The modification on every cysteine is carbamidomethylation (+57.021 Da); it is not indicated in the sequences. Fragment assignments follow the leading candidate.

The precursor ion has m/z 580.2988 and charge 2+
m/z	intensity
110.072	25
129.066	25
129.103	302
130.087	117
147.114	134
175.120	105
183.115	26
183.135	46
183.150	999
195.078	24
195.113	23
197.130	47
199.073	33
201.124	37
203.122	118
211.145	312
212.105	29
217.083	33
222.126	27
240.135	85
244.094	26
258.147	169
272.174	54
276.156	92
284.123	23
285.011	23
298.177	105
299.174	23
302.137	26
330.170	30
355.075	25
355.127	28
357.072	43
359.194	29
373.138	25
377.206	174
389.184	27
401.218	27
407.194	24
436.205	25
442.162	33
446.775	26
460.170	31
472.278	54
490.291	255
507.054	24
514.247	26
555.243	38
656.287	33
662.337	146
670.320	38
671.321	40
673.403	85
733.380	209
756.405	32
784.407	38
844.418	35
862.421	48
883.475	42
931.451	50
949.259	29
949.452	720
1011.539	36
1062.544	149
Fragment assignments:
  147.11 y1
  276.16 y2
  377.21 y3
  490.29 y4
  662.34 y6
  733.38 y7
  862.42 y8
  949.45 y9
  1062.54 y10
  211.15 b2
  298.18 b3
  129.10 y1-H2O
  130.09 y1-NH3
  258.15 y2-H2O
  359.19 y3-H2O
  472.28 y4-H2O
  844.42 y8-H2O
  931.45 y9-H2O
  183.15 a2
  129.07 int. AG
  183.12 int. LS-H2O
  199.07 int. SE-H2O
  201.12 int. LS
  217.08 int. SE
  244.09 int. AGD
  330.17 int. LSE
  373.14 int. EAGD
Hits:
#1 PLSEAGDLTEK (confidence 0.99)
Error: +5.4 ppm
Matched intensity: 75%
Source protein: Beta-galactosidase (GLB1, P16278)
Protein positions: 336-346
Precursor neutral mass: 1158.583 Da

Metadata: The sample originates from Homo sapiens. The fragmentation method was HCD.